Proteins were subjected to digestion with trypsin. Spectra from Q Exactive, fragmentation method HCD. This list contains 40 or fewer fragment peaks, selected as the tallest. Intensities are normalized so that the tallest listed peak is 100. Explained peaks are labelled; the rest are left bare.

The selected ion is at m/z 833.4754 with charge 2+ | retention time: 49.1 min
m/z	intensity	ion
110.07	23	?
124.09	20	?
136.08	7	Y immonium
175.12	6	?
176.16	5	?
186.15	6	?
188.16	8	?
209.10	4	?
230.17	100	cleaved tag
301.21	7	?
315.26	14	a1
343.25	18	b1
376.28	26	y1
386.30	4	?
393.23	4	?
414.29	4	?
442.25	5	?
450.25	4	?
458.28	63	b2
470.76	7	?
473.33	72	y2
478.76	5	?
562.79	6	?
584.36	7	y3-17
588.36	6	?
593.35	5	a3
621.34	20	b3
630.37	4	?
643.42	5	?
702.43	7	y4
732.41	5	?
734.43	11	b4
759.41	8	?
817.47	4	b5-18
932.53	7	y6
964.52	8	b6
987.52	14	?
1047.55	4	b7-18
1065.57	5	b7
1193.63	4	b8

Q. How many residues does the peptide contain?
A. The peptide is 10 residues long.

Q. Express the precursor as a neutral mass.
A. 1664.936 Da = 2 × (m/z − 1.00728).

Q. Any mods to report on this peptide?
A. Yep: a TMT 6/10/11-plex tag on the N-terminus and a TMT 6/10/11-plex tag on K10.

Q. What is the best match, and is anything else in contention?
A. (tmt)-LDYLTETQPK(tmt)
ID confidence: confident, 99%

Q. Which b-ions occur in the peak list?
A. b1, b2, b3, b4, b6, b7 and b8.